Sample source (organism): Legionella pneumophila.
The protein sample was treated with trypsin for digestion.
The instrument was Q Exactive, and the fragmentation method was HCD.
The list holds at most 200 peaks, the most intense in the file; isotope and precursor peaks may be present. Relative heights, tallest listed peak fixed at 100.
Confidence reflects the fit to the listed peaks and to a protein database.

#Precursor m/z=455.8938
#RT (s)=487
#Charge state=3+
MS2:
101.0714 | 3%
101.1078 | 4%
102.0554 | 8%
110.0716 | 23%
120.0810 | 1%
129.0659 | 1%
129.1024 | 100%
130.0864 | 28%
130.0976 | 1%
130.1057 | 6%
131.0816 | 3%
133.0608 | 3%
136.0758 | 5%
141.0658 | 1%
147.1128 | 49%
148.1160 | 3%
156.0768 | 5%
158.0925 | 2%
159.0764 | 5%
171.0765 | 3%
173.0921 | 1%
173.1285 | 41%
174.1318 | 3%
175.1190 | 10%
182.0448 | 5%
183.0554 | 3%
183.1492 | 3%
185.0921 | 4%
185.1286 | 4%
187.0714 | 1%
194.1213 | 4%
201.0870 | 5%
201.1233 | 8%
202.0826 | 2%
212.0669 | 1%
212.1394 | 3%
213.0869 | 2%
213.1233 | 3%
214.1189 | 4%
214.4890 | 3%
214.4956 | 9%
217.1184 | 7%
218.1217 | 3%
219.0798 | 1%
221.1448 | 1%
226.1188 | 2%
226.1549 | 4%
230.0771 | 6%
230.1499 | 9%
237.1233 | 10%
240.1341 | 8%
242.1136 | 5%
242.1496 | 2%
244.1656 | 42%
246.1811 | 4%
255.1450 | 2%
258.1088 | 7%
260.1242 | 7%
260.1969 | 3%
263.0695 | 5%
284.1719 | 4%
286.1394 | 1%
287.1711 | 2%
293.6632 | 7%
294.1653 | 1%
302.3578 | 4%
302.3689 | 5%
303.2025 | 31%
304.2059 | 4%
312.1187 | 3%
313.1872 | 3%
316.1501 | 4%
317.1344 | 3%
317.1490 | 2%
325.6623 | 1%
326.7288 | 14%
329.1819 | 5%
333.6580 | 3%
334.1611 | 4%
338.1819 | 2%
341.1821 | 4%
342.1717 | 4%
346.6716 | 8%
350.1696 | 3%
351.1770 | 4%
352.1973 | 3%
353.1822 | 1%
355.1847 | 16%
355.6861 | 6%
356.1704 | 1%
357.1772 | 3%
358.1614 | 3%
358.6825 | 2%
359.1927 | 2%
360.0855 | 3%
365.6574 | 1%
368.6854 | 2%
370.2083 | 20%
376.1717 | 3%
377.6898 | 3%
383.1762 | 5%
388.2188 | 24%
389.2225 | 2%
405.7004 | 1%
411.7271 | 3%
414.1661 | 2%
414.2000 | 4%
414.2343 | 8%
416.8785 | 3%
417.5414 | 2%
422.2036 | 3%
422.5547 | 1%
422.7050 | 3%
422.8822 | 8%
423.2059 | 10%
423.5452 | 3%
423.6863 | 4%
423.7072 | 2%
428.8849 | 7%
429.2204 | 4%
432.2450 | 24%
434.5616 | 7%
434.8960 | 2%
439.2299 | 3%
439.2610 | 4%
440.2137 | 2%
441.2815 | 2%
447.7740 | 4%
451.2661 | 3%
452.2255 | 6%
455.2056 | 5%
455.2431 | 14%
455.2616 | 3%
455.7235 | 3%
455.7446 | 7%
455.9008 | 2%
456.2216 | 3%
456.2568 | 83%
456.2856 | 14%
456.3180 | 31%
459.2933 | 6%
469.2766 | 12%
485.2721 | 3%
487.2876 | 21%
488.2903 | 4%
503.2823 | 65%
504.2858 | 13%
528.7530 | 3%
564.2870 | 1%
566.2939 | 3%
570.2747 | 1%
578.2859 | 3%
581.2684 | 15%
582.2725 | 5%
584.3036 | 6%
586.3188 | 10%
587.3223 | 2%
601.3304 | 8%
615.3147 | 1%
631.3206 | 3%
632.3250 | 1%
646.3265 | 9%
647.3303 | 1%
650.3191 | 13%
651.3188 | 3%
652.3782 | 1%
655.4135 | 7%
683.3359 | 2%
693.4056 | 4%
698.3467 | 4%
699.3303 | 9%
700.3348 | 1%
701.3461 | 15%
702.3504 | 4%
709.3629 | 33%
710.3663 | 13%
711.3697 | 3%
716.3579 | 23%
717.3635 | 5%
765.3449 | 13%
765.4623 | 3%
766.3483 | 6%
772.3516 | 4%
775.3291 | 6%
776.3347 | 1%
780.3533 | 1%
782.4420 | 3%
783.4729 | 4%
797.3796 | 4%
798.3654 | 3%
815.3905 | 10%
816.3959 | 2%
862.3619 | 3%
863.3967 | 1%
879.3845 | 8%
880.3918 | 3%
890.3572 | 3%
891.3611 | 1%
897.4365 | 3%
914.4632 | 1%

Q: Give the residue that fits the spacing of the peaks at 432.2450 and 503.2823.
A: Between the peaks lies a gap of 71.0373, matching alanine (A), for which the residue mass is 71.0371.

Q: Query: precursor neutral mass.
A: 1364.660 Da [(m/z − 1.00728) × 3].

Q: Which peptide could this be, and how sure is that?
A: KTGTVNDM(+15.99)AEGVK
Probability: 0.99
Runners-up: none in contention

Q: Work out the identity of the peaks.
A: a1+ = 101.1078; immonium E = 102.0554; y1-H2O+ = 129.1024; y1-NH3+ = 130.0864; y1-H2O+ M+1 = 130.1057; y1+ = 147.1128; y1+ M+1 = 148.1160; b2-H2O+ = 212.1394; b2-NH3+ = 213.1233; b2+ = 230.1499; int(TGT-H2O) = 242.1136; y2+ = 246.1811; int(AEG) = 258.1088; int(TGT) = 260.1242; int(EGV) = 286.1394; b3+ = 287.1711; y6-CH4SO++ = 293.6632; y6-CH4SO++ M+1 = 294.1653; y3+ = 303.2025; y3+ M+1 = 304.2059; y6-NH3++ = 317.1490; y6++ = 325.6623; b7-NH3++ = 350.1696; y7-CH4SO++ = 351.1770; int(AEGV) = 357.1772; b7++ = 358.6825; int(TGTV) = 359.1927; b4-H2O+ = 370.2083; y7++ = 383.1762; b4+ = 388.2188; b4+ M+1 = 389.2225; y4-H2O+ = 414.2343; b8-NH3++ = 423.6863; y4+ = 432.2450; precursor-CH4SO+++ = 434.5616; precursor-CH4SO+++ M+1 = 434.8960; a5+ = 459.2933; b5-H2O+ = 469.2766; y5-H2O+ = 485.2721; b5+ = 487.2876; b5+ M+1 = 488.2903; y5+ = 503.2823; y5+ M+1 = 504.2858; b6-NH3+ = 584.3036; y6-CH4SO+ = 586.3188; y6-CH4SO+ M+1 = 587.3223; b6+ = 601.3304; y6+ = 650.3191; y6+ M+1 = 651.3188; precursor++ = 683.3359; b7-H2O+ = 698.3467; b7-NH3+ = 699.3303; b7-NH3+ M+1 = 700.3348; y7-CH4SO+ = 701.3461; y7-CH4SO+ M+1 = 702.3504; b7+ = 716.3579; b7+ M+1 = 717.3635; y7+ = 765.3449; y7+ M+1 = 766.3483; y8-CH4SO+ = 815.3905; y8-CH4SO+ M+1 = 816.3959; y8-NH3+ = 862.3619; b8+ = 863.3967; y8+ = 879.3845; y8+ M+1 = 880.3918; y9-CH4SO+ = 914.4632

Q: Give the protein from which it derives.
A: Alpha/beta hydrolase (JBK99_04670, A0AAN5T9Y3), residues 224 to 236; number of other genes with the same peptide: 1.

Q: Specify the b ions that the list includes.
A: b2, b3, b4, b5, b6, b7 and b8.

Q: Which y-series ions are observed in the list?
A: y1, y2, y3, y4, y5, y6, y7 and y8.